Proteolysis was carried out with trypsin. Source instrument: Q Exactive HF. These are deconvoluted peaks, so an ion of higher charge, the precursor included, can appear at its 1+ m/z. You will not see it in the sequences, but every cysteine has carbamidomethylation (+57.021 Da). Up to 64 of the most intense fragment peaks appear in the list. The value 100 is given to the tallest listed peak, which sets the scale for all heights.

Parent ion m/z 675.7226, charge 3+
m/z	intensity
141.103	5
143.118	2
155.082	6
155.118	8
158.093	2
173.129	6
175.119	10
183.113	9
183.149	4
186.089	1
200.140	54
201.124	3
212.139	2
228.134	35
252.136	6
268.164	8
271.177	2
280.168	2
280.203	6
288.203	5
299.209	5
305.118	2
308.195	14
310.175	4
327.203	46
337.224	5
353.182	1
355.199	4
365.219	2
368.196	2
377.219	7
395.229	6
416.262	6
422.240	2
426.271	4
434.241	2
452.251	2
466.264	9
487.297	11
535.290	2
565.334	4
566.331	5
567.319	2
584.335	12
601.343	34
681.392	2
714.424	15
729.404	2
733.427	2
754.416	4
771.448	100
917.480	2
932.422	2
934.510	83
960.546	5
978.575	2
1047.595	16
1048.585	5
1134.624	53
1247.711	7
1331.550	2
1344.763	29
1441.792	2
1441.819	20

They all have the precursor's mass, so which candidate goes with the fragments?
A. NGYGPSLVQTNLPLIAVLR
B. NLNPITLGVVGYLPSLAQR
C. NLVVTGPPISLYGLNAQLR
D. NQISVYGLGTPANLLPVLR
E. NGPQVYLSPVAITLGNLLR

NLVVTGPPISLYGLNAQLR, choice C. b and y ions that find a matching peak: 2 for A, 3 for B, 18 for C, 3 for D and 2 for E.

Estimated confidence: confident, 99%
Labelled peaks: 155.082 = internal-GP, 158.093 = y1-NH3, 173.129 = internal-VT-CO, 175.119 = y1, 183.113 = internal-VT-H2O, 186.089 = internal-NA, 200.140 = a2, 201.124 = internal-VT, 228.134 = b2, 252.136 = internal-GPP, 271.177 = y2-NH3, 288.203 = y2, 299.209 = a3, 308.195 = internal-PPI, 310.175 = b3-NH3, 327.203 = b3, 353.182 = internal-TGPP, 355.199 = internal-VTGP, 365.219 = internal-GPPI, 395.229 = internal-PPIS, 416.262 = y3, 426.271 = b4, 487.297 = y4, 566.331 = b6-H2O, 567.319 = b6-NH3, 584.335 = b6, 601.343 = y5, 681.392 = b7, 714.424 = y6, 754.416 = y7-NH3, 771.448 = y7, 917.480 = y8-NH3, 934.510 = y8, 960.546 = b10-H2O, 1047.595 = y9, 1134.624 = y10, 1247.711 = y11, 1344.763 = y12, 1441.819 = y13